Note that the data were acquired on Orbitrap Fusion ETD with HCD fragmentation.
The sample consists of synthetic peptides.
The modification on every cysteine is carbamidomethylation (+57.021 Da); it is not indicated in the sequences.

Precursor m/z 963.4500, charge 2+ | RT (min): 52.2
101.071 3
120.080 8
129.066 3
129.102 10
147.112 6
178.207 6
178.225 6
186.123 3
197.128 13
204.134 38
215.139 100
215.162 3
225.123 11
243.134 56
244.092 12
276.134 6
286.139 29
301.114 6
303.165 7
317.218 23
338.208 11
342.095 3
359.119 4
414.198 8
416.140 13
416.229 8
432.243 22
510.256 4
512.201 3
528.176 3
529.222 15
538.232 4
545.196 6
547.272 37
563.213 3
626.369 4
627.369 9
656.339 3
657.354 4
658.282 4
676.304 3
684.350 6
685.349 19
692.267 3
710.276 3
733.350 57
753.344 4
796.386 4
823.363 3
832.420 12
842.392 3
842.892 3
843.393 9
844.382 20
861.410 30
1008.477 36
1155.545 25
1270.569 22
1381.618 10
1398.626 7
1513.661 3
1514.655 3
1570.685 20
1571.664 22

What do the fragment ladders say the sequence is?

The neutral mass is 1924.885 Da for the 2+ precursor at m/z 963.4500.

y series (read from the C-terminus; start 19.018, water plus a proton):
y1 147.112: +128.094 = K
y2 204.134: +57.022 = G
y3 317.218: +113.084 = L/I
y4 432.243: +115.025 = D
y5 547.272: +115.029 = D
y6 733.350: +186.078 = W
y7 861.410: +128.060 = Q
y8 1008.477: +147.067 = F
y9 1155.545: +147.068 = F
y10 1270.569: +115.024 = D
y11 1398.626: +128.057 = Q
y12 1513.661: +115.035 = D
y13 1570.685: +57.024 = G
MH+ minus the last y ion: 355.21 = an unresolved gap

Reading, N- to C-terminus: [355.21 Da]GDQDFFQWDDLGK (unresolved stretches are given as masses). L is written for L/I.

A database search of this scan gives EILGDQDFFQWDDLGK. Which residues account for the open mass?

The gap of 355.21 is EIL, calculated 355.211.
Total: 1924.884 Da calculated, 1924.885 Da from the precursor.

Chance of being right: 99%
Matched peaks:
- immonium Q, 101.071
- immonium F, 120.080
- y1-H2O, 129.102
- y1, 147.112
- y2-H2O, 186.123
- y2, 204.134
- a2, 215.139
- b2-H2O, 225.123
- b2, 243.134
- DQ internal, 244.092
- FQ internal, 276.134
- LGD internal, 286.139
- GDQ internal, 301.114
- y3, 317.218
- b3-H2O, 338.208
- DQD internal, 359.119
- LGDQ internal, 414.198
- GDQD internal, 416.140
- y4, 432.243
- b5-H2O, 510.256
- QDFF internal, 538.232
- QWDD internal, 545.196
- y5, 547.272
- y6, 733.350
- b7-H2O, 753.344
- y14²⁺, 842.392
- y14²⁺ iso1, 842.892
- y7-H2O, 843.393
- y7-NH3, 844.382
- y7, 861.410
- y8, 1008.477
- y9, 1155.545
- y10, 1270.569
- y11-NH3, 1381.618
- y11, 1398.626
- y12, 1513.661
- y12 iso1, 1514.655
- y13, 1570.685
- y13 iso1, 1571.664